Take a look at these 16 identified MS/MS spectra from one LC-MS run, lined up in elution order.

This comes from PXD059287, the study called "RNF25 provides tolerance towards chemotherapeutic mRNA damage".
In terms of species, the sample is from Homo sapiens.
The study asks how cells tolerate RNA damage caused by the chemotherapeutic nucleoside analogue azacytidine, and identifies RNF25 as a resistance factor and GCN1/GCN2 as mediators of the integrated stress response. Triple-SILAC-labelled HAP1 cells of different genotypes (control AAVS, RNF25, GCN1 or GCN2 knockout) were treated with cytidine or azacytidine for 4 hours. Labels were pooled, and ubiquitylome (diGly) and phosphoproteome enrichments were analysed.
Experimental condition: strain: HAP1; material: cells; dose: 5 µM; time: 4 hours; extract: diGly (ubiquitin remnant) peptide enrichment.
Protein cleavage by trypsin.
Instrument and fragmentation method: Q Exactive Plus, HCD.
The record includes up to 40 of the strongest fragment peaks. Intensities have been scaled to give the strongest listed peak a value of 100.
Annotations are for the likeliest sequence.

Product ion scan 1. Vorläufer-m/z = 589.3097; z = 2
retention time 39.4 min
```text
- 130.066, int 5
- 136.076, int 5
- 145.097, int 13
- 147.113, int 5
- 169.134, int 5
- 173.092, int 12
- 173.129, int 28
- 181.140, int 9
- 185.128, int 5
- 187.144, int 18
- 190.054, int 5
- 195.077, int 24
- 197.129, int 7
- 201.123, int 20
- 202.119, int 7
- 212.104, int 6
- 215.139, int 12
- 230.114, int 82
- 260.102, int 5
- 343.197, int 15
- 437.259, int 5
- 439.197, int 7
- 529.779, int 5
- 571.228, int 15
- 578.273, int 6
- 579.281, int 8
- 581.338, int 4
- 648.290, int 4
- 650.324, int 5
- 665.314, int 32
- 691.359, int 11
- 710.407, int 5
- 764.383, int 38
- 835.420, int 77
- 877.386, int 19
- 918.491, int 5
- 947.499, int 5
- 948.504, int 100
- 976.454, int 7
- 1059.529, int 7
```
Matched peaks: 181.140 -> y1, 437.259 -> y3, 665.314 -> y4, 764.383 -> y5, 835.420 -> y6, 948.504 -> y7, 230.114 -> b2, 343.197 -> b3, 648.290 -> y4-NH3, 1059.529 -> y8-NH3, 212.104 -> b2-H2O, 202.119 -> a2, 185.128 -> LA internal
Sequence: TQLAVC[+125.0477]QQR[+6.0201] (high, 90%)

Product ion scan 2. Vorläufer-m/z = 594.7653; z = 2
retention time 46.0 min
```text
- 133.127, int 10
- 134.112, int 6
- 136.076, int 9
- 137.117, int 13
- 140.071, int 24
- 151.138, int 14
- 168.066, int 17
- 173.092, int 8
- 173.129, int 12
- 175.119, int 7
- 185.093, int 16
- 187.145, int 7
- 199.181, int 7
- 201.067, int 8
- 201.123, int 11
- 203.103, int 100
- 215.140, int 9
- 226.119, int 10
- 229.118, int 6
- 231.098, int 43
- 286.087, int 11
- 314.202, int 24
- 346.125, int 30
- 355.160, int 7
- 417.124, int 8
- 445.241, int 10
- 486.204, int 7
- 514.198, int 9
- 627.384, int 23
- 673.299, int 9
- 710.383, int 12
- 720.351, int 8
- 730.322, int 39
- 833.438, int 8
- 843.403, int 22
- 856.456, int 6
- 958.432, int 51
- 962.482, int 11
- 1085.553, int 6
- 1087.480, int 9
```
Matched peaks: 151.138 -> y1, 314.202 -> y2, 445.241 -> y3, 673.299 -> y4, 730.322 -> y5, 843.403 -> y6, 958.432 -> y7, 1087.480 -> y8, 231.098 -> b2, 346.125 -> b3, 133.127 -> y1-H2O, 134.112 -> y1-NH3, 203.103 -> a2, 201.123 -> DL-CO internal, 229.118 -> DL internal, 286.087 -> GC[+125.0477] internal, 417.124 -> GC[+125.0477]M internal, 514.198 -> DLGC[+125.0477] internal, 136.076 -> imm. Y
Sequence: TEDLGC[+125.0477]MYK[+4.0251] (high, 90%)

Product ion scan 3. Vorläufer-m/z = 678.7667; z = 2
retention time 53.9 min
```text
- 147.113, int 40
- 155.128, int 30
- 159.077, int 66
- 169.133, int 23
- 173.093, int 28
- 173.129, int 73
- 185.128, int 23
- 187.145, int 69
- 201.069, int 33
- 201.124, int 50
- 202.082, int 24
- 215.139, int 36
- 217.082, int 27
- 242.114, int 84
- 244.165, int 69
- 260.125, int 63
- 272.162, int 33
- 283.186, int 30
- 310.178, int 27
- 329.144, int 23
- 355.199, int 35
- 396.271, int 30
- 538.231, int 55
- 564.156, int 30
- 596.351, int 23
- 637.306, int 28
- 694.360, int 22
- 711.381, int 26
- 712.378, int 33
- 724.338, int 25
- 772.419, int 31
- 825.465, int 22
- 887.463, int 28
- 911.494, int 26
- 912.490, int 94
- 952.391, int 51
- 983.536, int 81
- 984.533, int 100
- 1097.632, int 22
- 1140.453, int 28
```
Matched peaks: 147.113 -> y1, 310.178 -> y2, 538.231 -> y3, 637.306 -> y4, 724.338 -> y5, 952.391 -> y6, 1140.453 -> y8, 217.082 -> b2
Sequence: TN[+0.9840]GMC[+125.0477]SVC[+125.0477]YK (high, 90%)

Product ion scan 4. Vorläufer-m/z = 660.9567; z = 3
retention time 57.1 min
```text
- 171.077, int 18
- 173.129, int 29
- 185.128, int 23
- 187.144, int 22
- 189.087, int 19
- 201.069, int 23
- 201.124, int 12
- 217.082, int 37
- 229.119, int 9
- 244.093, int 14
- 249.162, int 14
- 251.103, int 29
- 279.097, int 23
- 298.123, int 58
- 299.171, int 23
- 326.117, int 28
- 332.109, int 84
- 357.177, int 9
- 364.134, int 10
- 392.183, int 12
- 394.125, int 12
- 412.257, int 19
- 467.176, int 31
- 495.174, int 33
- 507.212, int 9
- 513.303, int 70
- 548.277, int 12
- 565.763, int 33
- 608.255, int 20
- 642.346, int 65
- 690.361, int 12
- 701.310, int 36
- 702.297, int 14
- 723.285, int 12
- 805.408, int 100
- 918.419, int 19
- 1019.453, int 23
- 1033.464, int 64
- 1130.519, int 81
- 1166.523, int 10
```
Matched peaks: 185.128 -> y1, 299.171 -> y2, 412.257 -> y3, 513.303 -> y4, 642.346 -> y5, 805.408 -> y6, 1033.464 -> y7, 1130.519 -> y8, 565.763 -> y8(2+), 217.082 -> b2, 332.109 -> b3, 495.174 -> b4, 608.255 -> b5, 723.285 -> b6, 189.087 -> a2, 467.176 -> a4, 201.124 -> LD-CO internal, 229.119 -> LD internal, 244.093 -> DQ internal, 251.103 -> DY-CO internal, 279.097 -> DY internal, 298.123 -> PC[+125.0477]-CO internal, 326.117 -> PC[+125.0477] internal, 357.177 -> LDQ internal, 392.183 -> DYL internal, 394.125 -> DDY internal, 507.212 -> DDYL internal
Sequence: TDDYLDQPC[+125.0477]YETINR[+10.0083] (high, 90%)

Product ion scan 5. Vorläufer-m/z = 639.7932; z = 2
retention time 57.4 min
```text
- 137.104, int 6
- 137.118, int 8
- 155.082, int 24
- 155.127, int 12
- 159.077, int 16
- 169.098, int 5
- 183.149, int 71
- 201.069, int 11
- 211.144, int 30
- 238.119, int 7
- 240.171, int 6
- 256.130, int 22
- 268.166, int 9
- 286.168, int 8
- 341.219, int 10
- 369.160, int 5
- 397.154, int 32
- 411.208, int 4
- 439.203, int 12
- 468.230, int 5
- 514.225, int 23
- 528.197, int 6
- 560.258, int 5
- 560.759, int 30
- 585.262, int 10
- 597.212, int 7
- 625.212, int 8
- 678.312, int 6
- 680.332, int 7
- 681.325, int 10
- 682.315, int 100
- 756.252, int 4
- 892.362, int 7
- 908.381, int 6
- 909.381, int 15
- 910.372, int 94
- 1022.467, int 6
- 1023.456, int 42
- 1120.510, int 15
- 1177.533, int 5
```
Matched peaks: 155.127 -> y1, 286.168 -> y2, 514.225 -> y3, 585.262 -> y4, 682.315 -> y5, 910.372 -> y6, 1023.456 -> y7, 1120.510 -> y8, 560.759 -> y8(2+), 1177.533 -> y9, 159.077 -> b2, 256.130 -> b3, 137.118 -> y1-H2O, 238.119 -> b3-H2O, 155.082 -> GP internal, 169.098 -> PA internal, 183.149 -> PL-CO internal, 211.144 -> PL internal, 268.166 -> GPL internal, 397.154 -> C[+125.0477]PA internal, 439.203 -> PLC[+125.0477] internal, 528.197 -> PAC[+125.0477]M internal, 625.212 -> C[+125.0477]PAC[+125.0477] internal
Sequence: TGPLC[+125.0477]PAC[+125.0477]MK[+8.0142] (high, 90%)

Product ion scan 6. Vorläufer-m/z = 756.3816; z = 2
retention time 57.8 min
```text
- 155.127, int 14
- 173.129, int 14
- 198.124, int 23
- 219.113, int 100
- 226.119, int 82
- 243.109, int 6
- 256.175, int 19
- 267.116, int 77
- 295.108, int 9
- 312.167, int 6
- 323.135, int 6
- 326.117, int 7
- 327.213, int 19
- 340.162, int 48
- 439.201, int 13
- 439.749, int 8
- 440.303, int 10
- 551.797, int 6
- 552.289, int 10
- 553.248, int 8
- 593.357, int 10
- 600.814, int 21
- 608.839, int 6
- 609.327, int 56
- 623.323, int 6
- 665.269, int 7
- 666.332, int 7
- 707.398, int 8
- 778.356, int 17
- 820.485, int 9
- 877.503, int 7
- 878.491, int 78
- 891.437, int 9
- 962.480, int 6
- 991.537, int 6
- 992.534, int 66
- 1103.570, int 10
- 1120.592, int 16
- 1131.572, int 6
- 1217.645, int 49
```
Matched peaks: 155.127 -> y1, 256.175 -> y2, 327.213 -> y3, 878.491 -> y7, 439.749 -> y7(2+), 992.534 -> y8, 1120.592 -> y9, 1217.645 -> y10, 609.327 -> y10(2+), 295.108 -> b2, 1103.570 -> y9-NH3, 551.797 -> y9-H2O(2+), 552.289 -> y9-NH3(2+), 600.814 -> y10-NH3(2+), 666.332 -> y11-NH3(2+), 267.116 -> a2, 198.124 -> PQ-CO internal, 226.119 -> PQ internal, 243.109 -> QN internal, 326.117 -> PC[+125.0477] internal, 340.162 -> PQN internal, 439.201 -> PC[+125.0477]I internal, 553.248 -> NPC[+125.0477]I internal, 623.323 -> PC[+125.0477]IIA internal, 665.269 -> PQNPC[+125.0477] internal, 778.356 -> PQNPC[+125.0477]I internal
Sequence: YMPQNPC[+125.0477]IIATK[+8.0142] (high, 90%)

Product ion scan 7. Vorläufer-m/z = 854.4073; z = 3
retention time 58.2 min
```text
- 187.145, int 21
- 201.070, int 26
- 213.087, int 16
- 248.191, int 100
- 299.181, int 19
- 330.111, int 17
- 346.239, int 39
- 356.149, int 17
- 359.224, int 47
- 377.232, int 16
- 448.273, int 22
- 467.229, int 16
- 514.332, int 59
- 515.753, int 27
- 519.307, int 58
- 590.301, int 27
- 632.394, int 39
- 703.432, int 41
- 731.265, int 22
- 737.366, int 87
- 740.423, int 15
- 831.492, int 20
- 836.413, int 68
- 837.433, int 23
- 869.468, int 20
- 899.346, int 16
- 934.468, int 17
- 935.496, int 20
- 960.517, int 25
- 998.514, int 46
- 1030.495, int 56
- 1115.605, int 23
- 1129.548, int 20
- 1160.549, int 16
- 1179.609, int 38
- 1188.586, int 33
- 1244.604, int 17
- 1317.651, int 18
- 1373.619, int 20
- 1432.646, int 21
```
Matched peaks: 248.191 -> y2, 377.232 -> y3, 448.273 -> y4, 519.307 -> y5, 632.394 -> y6, 703.432 -> y7, 831.492 -> y8, 960.517 -> y9, 1188.586 -> y10, 1317.651 -> y11, 1432.646 -> y12, 346.239 -> b4, 514.332 -> b6, 740.423 -> b8, 869.468 -> b9, 998.514 -> b10, 1129.548 -> b11, 1373.619 -> b13, 359.224 -> y3-H2O, 356.149 -> PEE internal
Sequence: K[+4.0251]AAAPAPEEEMDEC[+125.0477]EQALAAEPK[+4.0251] (high, 90%)

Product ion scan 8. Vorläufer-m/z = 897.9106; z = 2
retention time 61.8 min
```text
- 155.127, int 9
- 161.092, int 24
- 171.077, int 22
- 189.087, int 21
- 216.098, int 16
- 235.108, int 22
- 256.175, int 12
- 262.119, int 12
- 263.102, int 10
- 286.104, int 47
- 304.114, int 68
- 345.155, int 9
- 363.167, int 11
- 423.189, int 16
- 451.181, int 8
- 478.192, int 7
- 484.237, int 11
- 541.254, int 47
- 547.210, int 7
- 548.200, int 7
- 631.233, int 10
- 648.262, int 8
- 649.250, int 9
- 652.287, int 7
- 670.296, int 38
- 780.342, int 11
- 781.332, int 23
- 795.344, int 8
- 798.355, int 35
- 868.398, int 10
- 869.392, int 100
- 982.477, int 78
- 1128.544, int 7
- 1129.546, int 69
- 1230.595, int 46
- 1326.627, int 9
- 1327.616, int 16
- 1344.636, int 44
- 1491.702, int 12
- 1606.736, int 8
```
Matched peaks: 155.127 -> y1, 256.175 -> y2, 484.237 -> y3, 541.254 -> y4, 670.296 -> y5, 798.355 -> y6, 869.392 -> y7, 982.477 -> y8, 1129.546 -> y9, 1230.595 -> y10, 1344.636 -> y11, 1491.702 -> y12, 1606.736 -> y13, 189.087 -> b2, 304.114 -> b3, 451.181 -> b4, 652.287 -> y5-H2O, 780.342 -> y6-H2O, 781.332 -> y6-NH3, 1326.627 -> y11-H2O, 1327.616 -> y11-NH3, 171.077 -> b2-H2O, 286.104 -> b3-H2O, 547.210 -> b5-H2O, 548.200 -> b5-NH3, 648.262 -> b6-H2O, 649.250 -> b6-NH3, 161.092 -> a2, 423.189 -> a4, 216.098 -> NT internal, 235.108 -> DF-CO internal, 262.119 -> FN internal, 263.102 -> DF internal, 345.155 -> FNT-H2O internal, 363.167 -> FNT internal, 478.192 -> DFNT internal
Sequence: TSDFNTFLAQEGC[+125.0477]TK[+8.0142] (high, 90%)

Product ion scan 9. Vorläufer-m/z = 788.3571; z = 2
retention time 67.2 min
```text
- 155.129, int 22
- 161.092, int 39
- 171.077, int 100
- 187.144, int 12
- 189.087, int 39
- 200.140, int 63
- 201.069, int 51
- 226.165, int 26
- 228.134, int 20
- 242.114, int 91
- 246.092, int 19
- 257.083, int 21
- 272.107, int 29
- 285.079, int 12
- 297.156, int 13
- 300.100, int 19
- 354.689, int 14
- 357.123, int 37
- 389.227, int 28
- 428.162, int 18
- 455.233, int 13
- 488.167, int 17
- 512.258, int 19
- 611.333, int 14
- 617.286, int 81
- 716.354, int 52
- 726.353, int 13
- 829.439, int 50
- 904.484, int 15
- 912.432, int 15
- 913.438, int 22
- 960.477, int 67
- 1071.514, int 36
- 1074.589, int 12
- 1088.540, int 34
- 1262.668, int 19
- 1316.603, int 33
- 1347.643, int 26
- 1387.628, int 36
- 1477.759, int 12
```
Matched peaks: 155.129 -> y1, 226.165 -> y2, 389.227 -> y3, 617.286 -> y4, 716.354 -> y5, 829.439 -> y6, 960.477 -> y7, 1088.540 -> y8, 1316.603 -> y9, 1387.628 -> y10, 189.087 -> b2, 1071.514 -> y8-NH3, 171.077 -> b2-H2O, 242.114 -> b3-H2O, 161.092 -> a2, 272.107 -> AC[+125.0477]-CO internal, 300.100 -> AC[+125.0477] internal, 357.123 -> C[+125.0477]Q internal, 428.162 -> AC[+125.0477]Q internal, 488.167 -> C[+125.0477]QM internal
Sequence: STAC[+125.0477]QMLVC[+125.0477]YAK[+8.0142] (high, 90%)

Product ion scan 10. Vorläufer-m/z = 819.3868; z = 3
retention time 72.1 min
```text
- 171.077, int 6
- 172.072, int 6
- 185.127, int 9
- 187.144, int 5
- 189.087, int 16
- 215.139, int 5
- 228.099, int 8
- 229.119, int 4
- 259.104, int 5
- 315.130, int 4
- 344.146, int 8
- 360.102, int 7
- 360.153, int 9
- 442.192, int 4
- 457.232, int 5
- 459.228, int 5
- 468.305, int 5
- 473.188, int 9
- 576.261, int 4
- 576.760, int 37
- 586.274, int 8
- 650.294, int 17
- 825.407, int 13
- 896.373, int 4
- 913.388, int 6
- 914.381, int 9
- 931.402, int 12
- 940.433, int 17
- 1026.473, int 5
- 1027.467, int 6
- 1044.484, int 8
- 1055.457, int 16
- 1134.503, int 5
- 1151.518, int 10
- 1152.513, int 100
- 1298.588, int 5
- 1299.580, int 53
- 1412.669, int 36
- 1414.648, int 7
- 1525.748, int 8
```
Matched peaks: 185.127 -> y1, 468.305 -> y3, 825.407 -> y5, 940.433 -> y6, 1055.457 -> y7, 1152.513 -> y8, 576.760 -> y8(2+), 1299.580 -> y9, 650.294 -> y9(2+), 1412.669 -> y10, 1525.748 -> y11, 189.087 -> b2, 360.153 -> b4, 931.402 -> b9, 1044.484 -> b10, 1134.503 -> y8-H2O, 171.077 -> b2-H2O, 228.099 -> b3-H2O, 442.192 -> b5-NH3, 913.388 -> b9-H2O, 914.381 -> b9-NH3, 1026.473 -> b10-H2O, 1027.467 -> b10-NH3, 172.072 -> GN internal, 229.119 -> VE internal, 259.104 -> SGN internal, 344.146 -> VED internal, 360.102 -> EDD internal, 457.232 -> DDLI internal, 473.188 -> EDDL internal
Sequence: TSGNVEDDLIIFPDDC[+125.0477]EFK[+8.0142]R[+10.0083] (high, 90%)

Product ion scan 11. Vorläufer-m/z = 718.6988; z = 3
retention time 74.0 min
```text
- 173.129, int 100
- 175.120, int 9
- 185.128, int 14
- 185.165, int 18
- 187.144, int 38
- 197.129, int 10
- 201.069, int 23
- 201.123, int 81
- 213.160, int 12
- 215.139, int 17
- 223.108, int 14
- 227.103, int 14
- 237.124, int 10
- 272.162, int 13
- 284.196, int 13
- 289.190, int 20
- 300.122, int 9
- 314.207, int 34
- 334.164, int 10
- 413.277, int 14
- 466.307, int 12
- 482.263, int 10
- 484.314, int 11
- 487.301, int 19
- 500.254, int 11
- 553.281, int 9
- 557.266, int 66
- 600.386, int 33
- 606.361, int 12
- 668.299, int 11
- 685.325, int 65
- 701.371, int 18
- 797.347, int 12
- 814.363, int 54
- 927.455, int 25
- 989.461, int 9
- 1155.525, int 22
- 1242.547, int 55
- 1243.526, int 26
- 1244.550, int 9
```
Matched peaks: 185.128 -> y1, 272.162 -> y2, 500.254 -> y4, 557.266 -> y5, 685.325 -> y6, 814.363 -> y7, 927.455 -> y8, 1155.525 -> y9, 1242.547 -> y10, 201.123 -> b2, 314.207 -> b3, 413.277 -> b4, 484.314 -> b5, 668.299 -> y6-NH3, 334.164 -> y6-H2O(2+), 797.347 -> y7-NH3, 466.307 -> b5-H2O, 173.129 -> a2, 185.165 -> VL-CO internal, 213.160 -> VL internal, 284.196 -> LVA internal
Sequence: TVLVALDTVSC[+125.0477]LEQGNNSR[+10.0083] (high, 90%)

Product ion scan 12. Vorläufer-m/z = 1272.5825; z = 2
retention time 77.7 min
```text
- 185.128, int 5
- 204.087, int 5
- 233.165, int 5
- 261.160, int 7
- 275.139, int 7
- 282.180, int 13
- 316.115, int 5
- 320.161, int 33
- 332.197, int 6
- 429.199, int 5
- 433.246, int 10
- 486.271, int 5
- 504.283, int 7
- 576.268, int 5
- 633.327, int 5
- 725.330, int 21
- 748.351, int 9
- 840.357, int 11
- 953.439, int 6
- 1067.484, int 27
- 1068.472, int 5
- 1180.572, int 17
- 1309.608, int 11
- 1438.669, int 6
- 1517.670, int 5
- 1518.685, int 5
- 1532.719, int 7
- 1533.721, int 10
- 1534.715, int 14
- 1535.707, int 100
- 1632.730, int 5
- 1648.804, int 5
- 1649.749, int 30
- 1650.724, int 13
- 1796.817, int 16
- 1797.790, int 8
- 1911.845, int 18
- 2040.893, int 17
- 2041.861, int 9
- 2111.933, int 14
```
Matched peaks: 185.128 -> y1, 282.180 -> y2, 725.330 -> y5, 840.357 -> y6, 953.439 -> y7, 1067.484 -> y8, 1180.572 -> y9, 1309.608 -> y10, 1535.707 -> y12, 1649.749 -> y13, 1796.817 -> y14, 1911.845 -> y15, 2040.893 -> y16, 2111.933 -> y17, 320.161 -> b3, 433.246 -> b4, 504.283 -> b5, 633.327 -> b6, 748.351 -> b7, 1518.685 -> y12-NH3, 1632.730 -> y13-NH3, 486.271 -> b5-H2O, 233.165 -> FL-CO internal, 261.160 -> FL internal, 316.115 -> AED internal, 332.197 -> AFL internal, 429.199 -> LAED internal
Sequence: TAFLAEDFNPEEINLDC[+125.0477]TNPR[+10.0083] (high, 90%)

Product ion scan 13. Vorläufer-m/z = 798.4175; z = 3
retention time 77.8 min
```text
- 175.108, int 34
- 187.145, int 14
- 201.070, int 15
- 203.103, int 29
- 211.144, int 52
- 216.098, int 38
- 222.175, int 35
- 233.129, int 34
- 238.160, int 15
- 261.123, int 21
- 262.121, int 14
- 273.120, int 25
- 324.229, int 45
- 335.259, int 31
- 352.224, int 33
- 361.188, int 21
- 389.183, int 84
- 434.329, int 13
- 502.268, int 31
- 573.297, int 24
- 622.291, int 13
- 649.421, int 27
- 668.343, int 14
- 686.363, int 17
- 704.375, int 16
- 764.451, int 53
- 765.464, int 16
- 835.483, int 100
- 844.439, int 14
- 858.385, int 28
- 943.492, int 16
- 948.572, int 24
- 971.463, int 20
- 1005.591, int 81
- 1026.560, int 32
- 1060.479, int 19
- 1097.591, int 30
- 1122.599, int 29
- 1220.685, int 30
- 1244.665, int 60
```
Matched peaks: 222.175 -> y2, 335.259 -> y3, 434.329 -> y4, 649.421 -> y6, 764.451 -> y7, 835.483 -> y8, 948.572 -> y9, 1005.591 -> y10, 1220.685 -> y12, 203.103 -> b2, 1060.479 -> b9, 175.108 -> a2, 216.098 -> SQ internal, 233.129 -> PY-CO internal, 261.123 -> PY internal, 273.120 -> SQG internal, 389.183 -> PYQ internal, 502.268 -> PYQI internal
Sequence: TTPYQIAC[+125.0477]GISQGLADNTVIAK[+4.0251] (high, 90%)

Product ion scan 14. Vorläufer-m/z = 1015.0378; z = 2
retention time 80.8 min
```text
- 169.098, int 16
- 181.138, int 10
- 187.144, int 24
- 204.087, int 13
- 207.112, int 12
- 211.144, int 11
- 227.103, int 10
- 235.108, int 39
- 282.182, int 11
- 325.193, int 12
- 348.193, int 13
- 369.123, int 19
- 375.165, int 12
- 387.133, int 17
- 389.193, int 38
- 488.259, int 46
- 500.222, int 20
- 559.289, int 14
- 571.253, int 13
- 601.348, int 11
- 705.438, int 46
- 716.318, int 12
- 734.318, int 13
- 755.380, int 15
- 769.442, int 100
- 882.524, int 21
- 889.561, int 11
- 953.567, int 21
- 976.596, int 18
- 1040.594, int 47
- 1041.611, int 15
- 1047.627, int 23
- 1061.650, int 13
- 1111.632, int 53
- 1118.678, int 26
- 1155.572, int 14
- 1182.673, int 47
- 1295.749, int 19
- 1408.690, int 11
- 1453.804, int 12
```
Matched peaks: 389.193 -> y3, 488.259 -> y4, 601.348 -> y5, 769.442 -> y7, 882.524 -> y8, 953.567 -> y9, 1040.594 -> y10, 1111.632 -> y11, 1182.673 -> y12, 1295.749 -> y13, 1453.804 -> y15, 235.108 -> b2, 348.193 -> b3, 734.318 -> b6, 705.438 -> y7-CH4SO, 889.561 -> y9-CH4SO, 976.596 -> y10-CH4SO, 1047.627 -> y11-CH4SO, 716.318 -> b6-H2O, 207.112 -> a2, 169.098 -> PA internal, 211.144 -> LP internal, 282.182 -> ALP internal, 369.123 -> C[+125.0477]SA-H2O internal, 387.133 -> C[+125.0477]SA internal, 500.222 -> AIC[+125.0477]S internal
Sequence: YAIC[+125.0477]SALAASALPALVM[+15.9949]SK[+8.0142] (high, 90%)

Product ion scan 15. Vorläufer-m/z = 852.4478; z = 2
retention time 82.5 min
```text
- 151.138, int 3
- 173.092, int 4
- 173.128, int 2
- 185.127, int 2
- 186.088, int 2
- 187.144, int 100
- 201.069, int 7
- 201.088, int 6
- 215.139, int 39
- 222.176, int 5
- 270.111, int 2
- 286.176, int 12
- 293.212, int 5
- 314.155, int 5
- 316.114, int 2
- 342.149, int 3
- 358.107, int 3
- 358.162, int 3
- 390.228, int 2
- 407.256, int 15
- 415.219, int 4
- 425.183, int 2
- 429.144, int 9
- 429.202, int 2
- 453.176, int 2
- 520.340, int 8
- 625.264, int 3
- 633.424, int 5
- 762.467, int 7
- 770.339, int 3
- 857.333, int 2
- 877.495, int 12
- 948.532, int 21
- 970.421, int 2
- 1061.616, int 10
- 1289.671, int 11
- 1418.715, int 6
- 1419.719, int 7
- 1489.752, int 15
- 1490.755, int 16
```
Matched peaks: 151.138 -> y1, 222.176 -> y2, 293.212 -> y3, 407.256 -> y4, 520.340 -> y5, 633.424 -> y6, 762.467 -> y7, 877.495 -> y8, 948.532 -> y9, 1061.616 -> y10, 1289.671 -> y11, 1418.715 -> y12, 1489.752 -> y13, 215.139 -> b2, 286.176 -> b3, 415.219 -> b4, 390.228 -> y4-NH3, 625.264 -> b5-H2O, 187.144 -> a2, 173.092 -> AE-CO internal, 185.127 -> IA internal, 186.088 -> NA internal, 201.088 -> AE internal, 314.155 -> C[+125.0477]L-CO internal, 316.114 -> ADE internal, 342.149 -> C[+125.0477]L internal, 358.107 -> EC[+125.0477] internal, 358.162 -> DEL internal, 429.144 -> AEC[+125.0477] internal, 1419.719 -> y12 iso1, 1490.755 -> y13 iso1
Sequence: TIAEC[+125.0477]LADELINAAK[+4.0251] (high, 90%)

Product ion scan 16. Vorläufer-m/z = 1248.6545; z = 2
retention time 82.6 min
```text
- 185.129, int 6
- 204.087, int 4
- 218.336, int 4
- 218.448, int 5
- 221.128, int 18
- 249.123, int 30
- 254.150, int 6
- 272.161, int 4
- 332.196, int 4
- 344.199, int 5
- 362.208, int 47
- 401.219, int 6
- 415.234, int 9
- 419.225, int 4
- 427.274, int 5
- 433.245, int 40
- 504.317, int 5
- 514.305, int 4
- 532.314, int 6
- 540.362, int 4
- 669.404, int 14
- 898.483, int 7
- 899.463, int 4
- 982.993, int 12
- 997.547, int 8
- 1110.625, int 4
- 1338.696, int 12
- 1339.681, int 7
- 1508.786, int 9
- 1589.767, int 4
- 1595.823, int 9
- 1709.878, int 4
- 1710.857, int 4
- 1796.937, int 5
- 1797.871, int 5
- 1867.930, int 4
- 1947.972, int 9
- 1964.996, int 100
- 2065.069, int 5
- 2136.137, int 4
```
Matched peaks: 427.274 -> y3, 540.362 -> y4, 669.404 -> y5, 898.483 -> y7, 997.547 -> y8, 1110.625 -> y9, 1338.696 -> y10, 1508.786 -> y12, 1595.823 -> y13, 1709.878 -> y14, 1867.930 -> y16, 1964.996 -> y17, 982.993 -> y17(2+), 249.123 -> b2, 362.208 -> b3, 433.245 -> b4, 532.314 -> b5, 1947.972 -> y17-NH3, 344.199 -> b3-H2O, 415.234 -> b4-H2O, 514.305 -> b5-H2O, 221.128 -> a2, 504.317 -> a5, 185.129 -> IA internal, 332.196 -> FIA internal
Sequence: TFIAVPASNSGLC[+125.0477]IVNDELFVR[+6.0201] (high, 90%)